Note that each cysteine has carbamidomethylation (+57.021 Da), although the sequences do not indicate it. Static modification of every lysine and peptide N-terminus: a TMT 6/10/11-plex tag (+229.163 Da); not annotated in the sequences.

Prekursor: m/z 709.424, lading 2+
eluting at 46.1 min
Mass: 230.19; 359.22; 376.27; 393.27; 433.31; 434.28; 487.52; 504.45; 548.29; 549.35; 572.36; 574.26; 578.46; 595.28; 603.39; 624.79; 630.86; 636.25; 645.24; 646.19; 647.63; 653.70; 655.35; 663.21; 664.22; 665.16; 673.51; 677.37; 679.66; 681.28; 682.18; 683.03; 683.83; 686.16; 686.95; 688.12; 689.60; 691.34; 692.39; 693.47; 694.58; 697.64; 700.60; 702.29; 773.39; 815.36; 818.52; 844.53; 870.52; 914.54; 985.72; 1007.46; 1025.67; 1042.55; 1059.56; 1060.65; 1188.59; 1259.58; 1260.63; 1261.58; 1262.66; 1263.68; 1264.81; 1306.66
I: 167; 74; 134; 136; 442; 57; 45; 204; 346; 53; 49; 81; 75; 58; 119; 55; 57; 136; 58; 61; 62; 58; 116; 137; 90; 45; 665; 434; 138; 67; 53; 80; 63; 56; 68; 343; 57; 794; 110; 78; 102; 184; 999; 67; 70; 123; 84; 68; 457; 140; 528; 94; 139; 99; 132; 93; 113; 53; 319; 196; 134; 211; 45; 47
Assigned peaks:
y1+: 376.27
y2+: 504.45
b3+: 574.26
y3+: 603.39
precursor-H2O++: 700.60
b4+: 702.29
b5+: 815.36
y5+: 844.53
b6+: 914.54
b7-NH3+: 1025.67
b7+: 1042.55
y7+: 1059.56
y7+ iso1: 1060.65
Top hit: ESQQLVQK, probability 0.99
Modifications: only the fixed ones | Molecular formula: C56[13C]8H110N14[15N]2O19 | Monoisotopic mass: 1416.8342 Da | Matched intensity: 23% | Protein: Glutamate-rich protein 3 (ERICH3, Q5RHP9) | Protein's organism: Homo sapiens | Observed mass: 1416.833 Da

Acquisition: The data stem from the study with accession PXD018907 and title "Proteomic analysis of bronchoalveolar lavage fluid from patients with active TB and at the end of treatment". Organism: Homo sapiens. Recorded for this sample: material: bronchoalveolar lavage fluid supernatant; mixed groups: active TB pretreatment and end of treatment in one TMT set; extract: albumin and IgG depleted, C18 StageTip fractionated peptides; fraction: fraction 3. Digested with trypsin. Fragment spectra were generated by CID and measured on Orbitrap Fusion Lumos. Low-resolution MS/MS; allow 0.5 m/z on fragment masses.